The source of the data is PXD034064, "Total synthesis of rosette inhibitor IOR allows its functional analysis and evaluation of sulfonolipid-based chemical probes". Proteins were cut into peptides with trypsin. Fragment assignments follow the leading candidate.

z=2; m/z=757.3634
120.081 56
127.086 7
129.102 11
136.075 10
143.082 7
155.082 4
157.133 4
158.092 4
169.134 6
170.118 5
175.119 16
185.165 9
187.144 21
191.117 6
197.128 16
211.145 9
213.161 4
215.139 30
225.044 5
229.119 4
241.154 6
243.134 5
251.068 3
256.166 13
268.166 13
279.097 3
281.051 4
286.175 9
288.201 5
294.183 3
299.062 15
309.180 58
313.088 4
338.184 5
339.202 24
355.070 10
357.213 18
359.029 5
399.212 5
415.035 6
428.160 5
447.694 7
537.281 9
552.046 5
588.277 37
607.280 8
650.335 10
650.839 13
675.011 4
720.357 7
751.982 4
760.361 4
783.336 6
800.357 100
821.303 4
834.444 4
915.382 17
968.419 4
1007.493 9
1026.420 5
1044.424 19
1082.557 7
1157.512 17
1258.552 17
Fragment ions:
  136.08 Y immonium
  143.08 b2
  158.09 y1-NH3
  175.12 y1
  187.14 int IT-CO
  197.13 int IT-H2O
  215.14 int IT
  243.13 int LE
  256.17 b3
  268.17 int AIT-H2O
  279.10 int DY
  286.18 int AIT
  338.18 y2
  339.20 b4-H2O
  357.21 b4
  588.28 y4
  783.34 y6-NH3
  800.36 y6
  915.38 y7
  1026.42 y8-H2O
  1044.42 y8
  1157.51 y9
  1258.55 y10
Best candidate: AAITLEDPDYSYR [almost certain, 99%]
Chemical formula: C67H100N16O24
Calculated mass: 1512.7096 Da
Precursor mass error: +1.7 ppm
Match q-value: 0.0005
From protein: N-acetyltransferase domain-containing protein (GCM10007049_15550, A0A918PUB8)
Location: 188-200
Residues the ladder does not order: P8-D9, Y10-S11